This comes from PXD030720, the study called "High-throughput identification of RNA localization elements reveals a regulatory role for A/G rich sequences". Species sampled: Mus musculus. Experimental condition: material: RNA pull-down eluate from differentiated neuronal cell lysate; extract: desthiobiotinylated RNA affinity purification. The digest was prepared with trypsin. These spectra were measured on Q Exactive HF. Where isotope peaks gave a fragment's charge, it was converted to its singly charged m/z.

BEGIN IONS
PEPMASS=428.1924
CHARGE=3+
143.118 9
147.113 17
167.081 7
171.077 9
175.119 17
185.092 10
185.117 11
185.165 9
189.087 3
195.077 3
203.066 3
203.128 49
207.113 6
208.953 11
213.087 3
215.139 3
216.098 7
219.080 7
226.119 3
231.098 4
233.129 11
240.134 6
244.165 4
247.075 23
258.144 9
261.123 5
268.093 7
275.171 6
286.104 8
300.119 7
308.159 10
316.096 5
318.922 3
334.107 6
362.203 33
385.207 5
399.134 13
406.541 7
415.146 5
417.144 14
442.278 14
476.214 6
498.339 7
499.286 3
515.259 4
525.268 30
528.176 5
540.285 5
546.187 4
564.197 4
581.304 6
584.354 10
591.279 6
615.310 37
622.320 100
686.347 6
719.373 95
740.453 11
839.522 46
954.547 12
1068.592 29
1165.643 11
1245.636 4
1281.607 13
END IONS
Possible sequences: {"MDSTEPPYSQK": "99%"}
Formula: C54H83N13O21S
Calculated monoisotopic mass: 1281.5547 Da
Explained intensity: 48%
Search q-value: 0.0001
Observed mass: 1281.555 Da
Residues whose order the peaks leave open: M1-D2, T4-E5
Ion assignments: y1 = 147.11, internal ST-18 = 171.08, internal ST = 189.09, internal DS = 203.07, internal TE-18 = 213.09, internal SQ = 216.10, a2 = 219.08, internal TE = 231.10, internal PY-28 = 233.13, b2 = 247.08, y2-17 = 258.14, internal PY = 261.12, y2 = 275.17, b3-18 = 316.10, b3 = 334.11, y3 = 362.20, b4-18 = 417.14, internal PYSQ = 476.21, y4 = 525.27, b5-18 = 546.19, b5 = 564.20, y5 = 622.32, y6 = 719.37